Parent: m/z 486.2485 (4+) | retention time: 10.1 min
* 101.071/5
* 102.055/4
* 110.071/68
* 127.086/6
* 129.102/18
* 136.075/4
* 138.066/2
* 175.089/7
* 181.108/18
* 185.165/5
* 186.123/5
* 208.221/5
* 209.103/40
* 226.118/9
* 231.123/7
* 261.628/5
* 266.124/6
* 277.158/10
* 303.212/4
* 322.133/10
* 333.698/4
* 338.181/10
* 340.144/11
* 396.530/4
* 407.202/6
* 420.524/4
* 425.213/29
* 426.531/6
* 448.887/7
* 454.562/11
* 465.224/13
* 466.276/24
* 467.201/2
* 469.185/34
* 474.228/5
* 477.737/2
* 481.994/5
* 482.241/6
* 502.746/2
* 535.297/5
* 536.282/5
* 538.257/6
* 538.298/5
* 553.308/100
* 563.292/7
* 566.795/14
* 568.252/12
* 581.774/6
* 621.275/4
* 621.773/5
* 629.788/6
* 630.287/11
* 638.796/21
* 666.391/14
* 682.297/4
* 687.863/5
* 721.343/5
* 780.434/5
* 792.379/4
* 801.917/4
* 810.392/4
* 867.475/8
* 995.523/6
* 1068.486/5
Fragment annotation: {"y2+ +RK": 303.212, "y3+ +Y": 466.276, "y4+ +S": 553.308, "y4++": 277.158, "y5+ +I": 666.391, "y5++": 333.698, "y6+ +N": 780.434, "y8+ +QS": 995.523, "y9++ +H": 566.795, "y11++ +NK": 687.863, "y13++ +EV": 801.917, "b2+ +HA": 209.103, "b3+ +M": 340.144, "b4+ +E": 469.185, "b5+ +V": 568.252, "b6+ +N": 682.297, "b7+ +K": 810.392, "b8++ +H": 474.228, "b9++ +Q": 538.257, "b10++ +S": 581.774, "b11++ +N": 638.796, "y1-H2O+": 129.102, "y4-H2O+": 535.297, "y4-NH3+": 536.282, "b3-H2O+": 322.133, "b7-H2O+": 792.379, "b8-H2O++": 465.224, "b11-H2O++": 629.788, "b11-NH3++": 630.287, "a2+": 181.108, "parent-NH3++++": 481.994, "int(HQ)": 266.124, "int(SYR)": 407.202, "int(HQSN)": 467.201, "Q immonium": 101.071, "E immonium": 102.055, "H immonium": 110.071, "Y immonium": 136.075, "parent-NH3++++ isotope": 482.241}
Interpretation: HAMEVNKHQSNISYRK
Conf.: 0.99
Modified residues: none
Molecular formula: C82H132N28O25S
Calculated monoisotopic mass: 1940.9639 Da
Matched intensity: 77%
Protein: Nebulette (NEBL, O76041)
Residues: 150-165
Organism: Homo sapiens

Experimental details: Material from Homo sapiens was analysed. Sample conditions: material: right atrium biopsy; clinical group: mitral valve regurgitation; fraction: 9. Peptides were produced with trypsin as the protease. Mass spectrometer: Q Exactive. Fragmentation method: HCD.